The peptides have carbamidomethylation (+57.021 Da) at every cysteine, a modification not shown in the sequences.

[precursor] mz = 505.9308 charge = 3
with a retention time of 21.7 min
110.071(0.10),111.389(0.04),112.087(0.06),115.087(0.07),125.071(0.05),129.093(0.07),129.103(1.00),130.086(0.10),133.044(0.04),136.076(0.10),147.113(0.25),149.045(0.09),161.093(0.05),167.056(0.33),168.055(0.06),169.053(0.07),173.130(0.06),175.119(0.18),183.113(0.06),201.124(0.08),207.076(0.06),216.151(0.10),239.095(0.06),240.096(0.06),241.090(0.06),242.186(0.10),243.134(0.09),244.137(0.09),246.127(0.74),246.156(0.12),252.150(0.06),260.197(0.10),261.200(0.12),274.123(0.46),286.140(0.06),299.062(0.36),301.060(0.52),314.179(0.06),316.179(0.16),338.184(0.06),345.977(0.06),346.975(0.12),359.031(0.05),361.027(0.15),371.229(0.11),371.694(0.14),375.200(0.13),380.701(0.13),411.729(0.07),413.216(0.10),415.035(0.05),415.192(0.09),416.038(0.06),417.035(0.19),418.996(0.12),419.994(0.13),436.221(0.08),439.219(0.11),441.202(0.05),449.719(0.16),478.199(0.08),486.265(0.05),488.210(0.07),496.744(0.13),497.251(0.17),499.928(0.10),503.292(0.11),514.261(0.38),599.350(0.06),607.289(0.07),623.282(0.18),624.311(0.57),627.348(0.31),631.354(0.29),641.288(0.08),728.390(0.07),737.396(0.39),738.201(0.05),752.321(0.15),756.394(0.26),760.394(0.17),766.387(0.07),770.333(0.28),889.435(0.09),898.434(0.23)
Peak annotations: y1+ (175.12), y2+ (246.16), y3+ (375.20), y4+ (503.29), y4++ (252.15), y6+ (631.35), y6++ (316.18), y7+ (760.39), y7++ (380.70), y8+ (889.44), b3+ (415.19), b4+ (514.26), b5+ (627.35), b5++ (314.18), b6+ (756.39), y4-NH3+ (486.27), y7-H2O++ (371.69), y8-H2O++ (436.22), a5+ (599.35), a6+ (728.39), p-H2O+++ (499.93), imm. R-NH3 (112.09)
Sequence: REEVLEEGAKEAR [99%]
Formula: C62H106N20O24; Theoretical neutral mass: 1514.7689 Da; Protein match: Microtubule-associated protein 1A (Map1a, Q9QYR6); Organism: Mus musculus

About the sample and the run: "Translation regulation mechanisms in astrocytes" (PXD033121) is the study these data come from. Species: Mus musculus. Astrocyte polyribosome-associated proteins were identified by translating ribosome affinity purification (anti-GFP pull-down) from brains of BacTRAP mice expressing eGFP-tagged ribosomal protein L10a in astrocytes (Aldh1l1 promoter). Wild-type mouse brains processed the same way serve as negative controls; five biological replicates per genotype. Digestion protease: trypsin. MS2 spectra: HCD, acquired on Q Exactive HF.